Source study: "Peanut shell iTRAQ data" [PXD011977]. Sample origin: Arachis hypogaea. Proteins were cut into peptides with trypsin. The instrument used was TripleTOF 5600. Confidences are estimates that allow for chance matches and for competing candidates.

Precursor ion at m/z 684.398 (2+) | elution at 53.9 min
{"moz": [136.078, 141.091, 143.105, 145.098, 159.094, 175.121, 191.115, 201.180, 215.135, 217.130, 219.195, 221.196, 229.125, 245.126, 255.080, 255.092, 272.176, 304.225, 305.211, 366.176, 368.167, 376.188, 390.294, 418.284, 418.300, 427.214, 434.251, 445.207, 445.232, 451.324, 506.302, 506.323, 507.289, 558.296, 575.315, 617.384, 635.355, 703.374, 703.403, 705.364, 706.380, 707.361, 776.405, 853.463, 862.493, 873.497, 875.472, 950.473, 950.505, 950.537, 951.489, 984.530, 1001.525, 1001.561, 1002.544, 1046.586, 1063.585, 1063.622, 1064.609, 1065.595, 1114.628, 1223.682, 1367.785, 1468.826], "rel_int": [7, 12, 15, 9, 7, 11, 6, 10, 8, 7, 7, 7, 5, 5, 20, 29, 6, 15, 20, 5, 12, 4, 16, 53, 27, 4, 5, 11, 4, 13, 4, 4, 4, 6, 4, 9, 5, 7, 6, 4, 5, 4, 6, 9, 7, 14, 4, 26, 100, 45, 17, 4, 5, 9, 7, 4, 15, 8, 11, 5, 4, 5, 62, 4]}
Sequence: [iTRAQ8plex]-IPFAELFAR, almost certain, 99%
Modifications: an iTRAQ 8-plex tag on the N-terminus; Chemical formula: C59[13C]7H102N15[15N]O15; Share of listed intensity explained: 29%; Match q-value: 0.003; Neutral mass: 1366.781 Da
Identified fragments: 175.121 -> y1 | 229.125 -> y2-NH3 | 305.211 -> cleaved tag | 390.294 -> a1 | 418.300 -> b1 | 445.207 -> PFAE internal | 506.302 -> y4 | 558.296 -> PFAEL internal | 635.355 -> y5 | 705.364 -> PFAELF internal | 706.380 -> y6 | 853.463 -> y7 | 862.493 -> b5 | 950.505 -> y8